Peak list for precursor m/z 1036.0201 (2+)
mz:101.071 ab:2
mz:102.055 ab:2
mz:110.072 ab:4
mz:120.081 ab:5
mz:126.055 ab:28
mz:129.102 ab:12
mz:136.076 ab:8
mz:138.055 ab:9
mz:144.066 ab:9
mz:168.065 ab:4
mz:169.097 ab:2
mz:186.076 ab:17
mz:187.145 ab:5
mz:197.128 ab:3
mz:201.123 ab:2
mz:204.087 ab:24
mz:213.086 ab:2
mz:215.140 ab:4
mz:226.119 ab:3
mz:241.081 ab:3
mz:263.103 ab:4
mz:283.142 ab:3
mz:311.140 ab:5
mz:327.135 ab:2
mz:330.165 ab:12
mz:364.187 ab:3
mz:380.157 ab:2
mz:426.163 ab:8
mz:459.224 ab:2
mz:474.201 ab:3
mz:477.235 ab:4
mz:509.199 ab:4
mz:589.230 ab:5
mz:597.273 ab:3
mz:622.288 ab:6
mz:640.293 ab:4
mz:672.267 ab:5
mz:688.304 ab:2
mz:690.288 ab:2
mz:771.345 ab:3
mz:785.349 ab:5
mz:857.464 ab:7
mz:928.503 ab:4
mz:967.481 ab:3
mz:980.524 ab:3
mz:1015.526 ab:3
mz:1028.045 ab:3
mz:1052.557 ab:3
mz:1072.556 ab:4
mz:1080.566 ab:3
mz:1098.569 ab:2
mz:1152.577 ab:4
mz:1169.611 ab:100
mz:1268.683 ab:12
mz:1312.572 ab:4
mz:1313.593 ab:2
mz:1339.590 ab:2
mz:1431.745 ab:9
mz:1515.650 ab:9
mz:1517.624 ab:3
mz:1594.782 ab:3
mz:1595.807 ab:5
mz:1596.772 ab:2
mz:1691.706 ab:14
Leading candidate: TIDFYYVPGSAPCRAVQLA (99%)
PTMs: none; Molecular formula: C95H143N23O27S; Monoisotopic mass: 2070.0244 Da; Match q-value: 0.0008
Interpreted peaks: y8 (857.464); y9 (928.503); y10 (1015.526); y11 (1072.556); y12 (1169.611); y13 (1268.683); y14 (1431.745); y15 (1594.782); b2 (215.140); b3 (330.165); b4 (477.235); b5 (640.293); y12-17 (1152.577); b2-18 (197.128); b4-18 (459.224); b5-18 (622.288); b6-18 (785.349); a2 (187.145); int. AP (169.097); int. DF (263.103); int. FY-28 (283.142); int. FY (311.140); int. YY (327.135); int. DFY (426.163); int. FYY (474.201); int. DFYY (589.230); imm(Q) (101.071); imm(F) (120.081); imm(Y) (136.076)

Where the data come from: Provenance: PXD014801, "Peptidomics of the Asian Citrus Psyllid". This one is from Diaphorina citri. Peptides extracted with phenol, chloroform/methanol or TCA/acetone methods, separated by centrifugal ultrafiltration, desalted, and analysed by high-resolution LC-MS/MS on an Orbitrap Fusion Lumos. Undigested sample; no protease applied. Note that the instrument was Orbitrap Fusion Lumos.